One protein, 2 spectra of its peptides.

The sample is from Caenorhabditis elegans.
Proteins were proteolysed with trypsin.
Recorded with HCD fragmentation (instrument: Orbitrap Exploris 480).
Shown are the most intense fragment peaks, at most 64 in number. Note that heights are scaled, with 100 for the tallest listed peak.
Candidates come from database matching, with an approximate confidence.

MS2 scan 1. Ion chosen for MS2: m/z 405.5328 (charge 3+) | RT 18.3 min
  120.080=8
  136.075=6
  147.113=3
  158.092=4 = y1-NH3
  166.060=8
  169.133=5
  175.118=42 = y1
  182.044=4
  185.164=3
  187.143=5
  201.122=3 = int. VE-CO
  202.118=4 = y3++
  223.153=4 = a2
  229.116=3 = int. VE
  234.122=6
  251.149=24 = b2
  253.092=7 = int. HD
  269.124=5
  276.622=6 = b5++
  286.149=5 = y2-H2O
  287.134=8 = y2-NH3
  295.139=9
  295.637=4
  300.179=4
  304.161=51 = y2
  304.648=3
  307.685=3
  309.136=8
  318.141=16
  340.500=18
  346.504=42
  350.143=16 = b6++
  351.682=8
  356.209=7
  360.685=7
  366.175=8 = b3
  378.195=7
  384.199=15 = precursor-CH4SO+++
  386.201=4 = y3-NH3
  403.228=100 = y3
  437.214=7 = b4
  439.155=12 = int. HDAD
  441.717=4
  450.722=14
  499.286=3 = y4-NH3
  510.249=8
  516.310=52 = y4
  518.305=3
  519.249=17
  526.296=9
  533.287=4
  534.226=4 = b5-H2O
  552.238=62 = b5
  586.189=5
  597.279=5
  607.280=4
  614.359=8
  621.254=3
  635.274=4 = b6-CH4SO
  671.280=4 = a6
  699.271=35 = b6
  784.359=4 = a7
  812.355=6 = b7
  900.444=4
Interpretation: IHDADM[+15.9949]LVER (99%)

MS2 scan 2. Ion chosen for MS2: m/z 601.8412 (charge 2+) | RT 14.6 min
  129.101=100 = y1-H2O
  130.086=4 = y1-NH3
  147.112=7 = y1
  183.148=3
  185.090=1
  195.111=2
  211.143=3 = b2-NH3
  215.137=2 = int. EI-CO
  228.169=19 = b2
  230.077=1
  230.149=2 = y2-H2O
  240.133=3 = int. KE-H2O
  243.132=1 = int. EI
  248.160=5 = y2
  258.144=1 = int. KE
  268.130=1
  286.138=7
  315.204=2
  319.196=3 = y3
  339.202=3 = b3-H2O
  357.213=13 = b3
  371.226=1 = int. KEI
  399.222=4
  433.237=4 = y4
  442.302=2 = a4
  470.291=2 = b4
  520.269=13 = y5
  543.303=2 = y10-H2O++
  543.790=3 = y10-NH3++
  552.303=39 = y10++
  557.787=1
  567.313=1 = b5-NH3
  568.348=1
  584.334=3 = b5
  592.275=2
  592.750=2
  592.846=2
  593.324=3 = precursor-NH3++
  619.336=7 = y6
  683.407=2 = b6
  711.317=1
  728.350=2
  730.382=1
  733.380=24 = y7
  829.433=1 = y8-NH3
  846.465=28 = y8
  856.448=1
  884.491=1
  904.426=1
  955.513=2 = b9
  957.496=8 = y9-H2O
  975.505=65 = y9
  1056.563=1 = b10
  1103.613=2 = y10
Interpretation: VKEINVSNATK (99%)

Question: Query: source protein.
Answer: Aspartate--tRNA ligase, cytoplasmic (dars-1, Q03577).

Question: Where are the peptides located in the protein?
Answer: VKEINVSNATK (72-82), IHDADMLVER (462-471).

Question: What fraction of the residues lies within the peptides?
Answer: Residue count: 21 covered of 531 total (4%).